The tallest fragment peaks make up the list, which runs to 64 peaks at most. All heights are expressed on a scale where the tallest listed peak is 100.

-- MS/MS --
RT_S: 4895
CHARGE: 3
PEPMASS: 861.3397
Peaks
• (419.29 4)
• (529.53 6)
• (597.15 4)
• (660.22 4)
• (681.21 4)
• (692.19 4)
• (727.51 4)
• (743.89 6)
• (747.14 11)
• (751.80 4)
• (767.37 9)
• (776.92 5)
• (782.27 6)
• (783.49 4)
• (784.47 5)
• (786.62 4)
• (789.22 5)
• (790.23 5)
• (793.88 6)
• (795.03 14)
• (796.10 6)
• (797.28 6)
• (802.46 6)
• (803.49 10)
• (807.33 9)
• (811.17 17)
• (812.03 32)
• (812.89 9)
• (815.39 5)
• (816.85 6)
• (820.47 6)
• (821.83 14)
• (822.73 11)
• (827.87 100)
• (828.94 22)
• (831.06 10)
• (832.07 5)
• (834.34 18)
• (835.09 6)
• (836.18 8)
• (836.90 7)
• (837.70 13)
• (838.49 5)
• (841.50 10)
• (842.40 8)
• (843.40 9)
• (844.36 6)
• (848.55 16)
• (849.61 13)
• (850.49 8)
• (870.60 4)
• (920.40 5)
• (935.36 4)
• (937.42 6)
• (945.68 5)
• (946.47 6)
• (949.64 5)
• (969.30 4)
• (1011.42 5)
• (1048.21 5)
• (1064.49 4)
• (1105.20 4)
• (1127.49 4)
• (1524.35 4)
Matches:
1. GDEDFQSDSDS[+79.9663]FNPTLWEEQR: 0.60
2. GDEDFQSDS[+79.9663]DSFNPTLWEEQR: 0.15
3. GDEDFQS[+79.9663]DSDSFNPTLWEEQR: 0.15
Localization is not certain.
Neutral mass: 2580.997 Da
Annotation (top candidate): 660.22 -> y10++, 692.19 -> b6, 743.89 -> y11++, 747.14 -> y5, 811.17 -> b14++, 836.18 -> y13-H2O++ or y13-NH3++, 843.40 -> y6-NH3, 844.36 -> y6-NH3 isotope, 1011.42 -> b17++, 1524.35 -> b13

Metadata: Source species: Mus musculus. The sample: material: hippocampus; time: 9 months of age; extract: TiO2-enriched phosphopeptides. Proteins were digested with trypsin. Instrument: LTQ Orbitrap Elite (fragmentation by CID). Low-resolution MS/MS; allow 0.5 m/z on fragment masses.